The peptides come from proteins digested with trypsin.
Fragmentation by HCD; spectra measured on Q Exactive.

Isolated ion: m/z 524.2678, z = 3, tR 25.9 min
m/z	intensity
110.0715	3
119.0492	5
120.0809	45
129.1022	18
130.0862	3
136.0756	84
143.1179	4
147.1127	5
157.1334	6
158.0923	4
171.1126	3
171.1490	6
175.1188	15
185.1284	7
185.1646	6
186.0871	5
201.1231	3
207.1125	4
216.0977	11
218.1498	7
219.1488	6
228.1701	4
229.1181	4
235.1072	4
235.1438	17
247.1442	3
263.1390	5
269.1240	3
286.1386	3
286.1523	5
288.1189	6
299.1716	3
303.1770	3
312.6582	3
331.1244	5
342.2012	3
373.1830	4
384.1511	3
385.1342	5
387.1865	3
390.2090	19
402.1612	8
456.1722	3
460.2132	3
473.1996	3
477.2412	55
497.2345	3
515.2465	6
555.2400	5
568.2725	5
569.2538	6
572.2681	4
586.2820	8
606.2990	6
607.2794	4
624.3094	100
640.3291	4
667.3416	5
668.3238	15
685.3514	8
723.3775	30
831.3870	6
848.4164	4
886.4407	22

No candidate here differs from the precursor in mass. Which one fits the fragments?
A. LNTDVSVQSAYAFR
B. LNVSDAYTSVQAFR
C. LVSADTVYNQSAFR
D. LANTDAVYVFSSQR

LANTDAVYVFSSQR, candidate D.

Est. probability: 99%
Fragment assignments: 120.08 (immonium F); 136.08 (immonium Y); 143.12 (AV-CO internal); 157.13 (a2); 158.09 (y1-NH3); 171.11 (AV internal); 175.12 (y1); 185.13 (b2); 186.09 (AN internal); 207.11 (FS-CO internal); 216.10 (NT internal); 219.15 (VF-CO internal); 235.11 (FS internal); 235.14 (VY-CO internal); 247.14 (VF internal); 263.14 (VY internal); 286.14 (DAV internal); 286.15 (y2-NH3); 288.12 (TDA internal); 299.17 (b3); 303.18 (y2); 312.66 (y5++); 331.12 (NTD internal); 373.18 (y3-NH3); 387.19 (TDAV internal); 390.21 (y3); 402.16 (ANTD internal); 460.21 (y4-NH3); 477.24 (y4); 497.23 (b5-H2O); 515.25 (b5); 568.27 (b6-H2O); 569.25 (b6-NH3); 586.28 (b6); 606.30 (y5-H2O); 607.28 (y5-NH3); 624.31 (y5); 667.34 (b7-H2O); 668.32 (b7-NH3); 685.35 (b7); 723.38 (y6); 831.39 (b8-NH3); 848.42 (b8); 886.44 (y7)